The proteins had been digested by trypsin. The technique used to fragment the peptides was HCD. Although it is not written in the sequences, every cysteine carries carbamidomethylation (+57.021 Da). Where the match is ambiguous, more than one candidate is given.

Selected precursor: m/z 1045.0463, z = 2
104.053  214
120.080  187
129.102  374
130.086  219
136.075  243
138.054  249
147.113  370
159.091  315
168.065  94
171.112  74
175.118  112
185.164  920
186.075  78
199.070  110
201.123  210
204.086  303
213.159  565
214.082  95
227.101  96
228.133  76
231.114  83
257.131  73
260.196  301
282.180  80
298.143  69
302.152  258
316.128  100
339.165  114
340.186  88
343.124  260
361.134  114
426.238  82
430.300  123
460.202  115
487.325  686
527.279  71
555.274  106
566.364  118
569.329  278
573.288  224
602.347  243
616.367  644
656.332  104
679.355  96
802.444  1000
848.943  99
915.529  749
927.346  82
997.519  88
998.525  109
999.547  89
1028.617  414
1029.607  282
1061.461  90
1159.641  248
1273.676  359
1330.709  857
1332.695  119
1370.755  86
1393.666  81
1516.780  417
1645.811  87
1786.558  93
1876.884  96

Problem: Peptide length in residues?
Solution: Its length is 19 residues.

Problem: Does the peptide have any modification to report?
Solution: Negative.

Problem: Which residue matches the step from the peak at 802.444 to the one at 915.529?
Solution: Observed difference: 113.085. Matching residue: leucine or isoleucine (L/I). Residue mass: 113.084.

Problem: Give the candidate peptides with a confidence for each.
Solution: VLSGSEWGNMLLWEGGLIK, probability 0.99

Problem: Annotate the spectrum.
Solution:
* 104.05 = imm M
* 129.10 = y1-H2O
* 130.09 = y1-NH3
* 147.11 = y1
* 159.09 = imm W
* 171.11 = internal-GL
* 185.16 = a2
* 201.12 = internal-LS
* 213.16 = b2
* 228.13 = internal-GGL
* 260.20 = y2
* 282.18 = b3-H2O
* 316.13 = internal-EW
* 361.13 = internal-SGSE
* 426.24 = b5-H2O
* 430.30 = y4
* 487.33 = y5
* 555.27 = b6-H2O
* 573.29 = b6
* 616.37 = y6
* 802.44 = y7
* 915.53 = y8
* 1028.62 = y9
* 1061.46 = b10
* 1159.64 = y10
* 1273.68 = y11
* 1330.71 = y12
* 1516.78 = y13
* 1645.81 = y14

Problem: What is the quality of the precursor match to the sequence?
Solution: With a calculated m/z of 1045.0430, the error comes to +3.2 ppm.